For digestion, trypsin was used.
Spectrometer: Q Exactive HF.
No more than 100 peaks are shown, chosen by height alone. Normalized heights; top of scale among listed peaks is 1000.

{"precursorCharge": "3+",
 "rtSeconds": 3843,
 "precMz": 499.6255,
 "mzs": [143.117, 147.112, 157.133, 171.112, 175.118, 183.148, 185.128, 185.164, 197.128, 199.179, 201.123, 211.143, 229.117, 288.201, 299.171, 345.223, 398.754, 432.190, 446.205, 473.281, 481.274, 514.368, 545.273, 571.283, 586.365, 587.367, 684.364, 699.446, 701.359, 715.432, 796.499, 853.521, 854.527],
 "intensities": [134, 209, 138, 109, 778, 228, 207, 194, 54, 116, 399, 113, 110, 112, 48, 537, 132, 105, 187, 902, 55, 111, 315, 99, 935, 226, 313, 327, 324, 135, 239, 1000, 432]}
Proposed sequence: IGGAM[Oxidation]VVGPLLQGLR
Reliability: very strong, 99%
Chemical formula: C66H117N19O18S; Matched intensity: 77%; Bond coverage: 12 of 14; Measured neutral mass: 1495.855 Da
Peak labels: 143.117 a2, 171.112 b2, 175.118 y1, 183.148 PL-CO internal, 211.143 PL internal, 288.201 y2, 299.171 b4, 345.223 y3, 398.754 y7^2+, 446.205 b5, 473.281 y4, 481.274 b6-CH4SO, 545.273 b6, 586.365 y5, 587.367 y5 13C, 699.446 y6, 701.359 b8, 796.499 y7, 853.521 y8, 854.527 y8 13C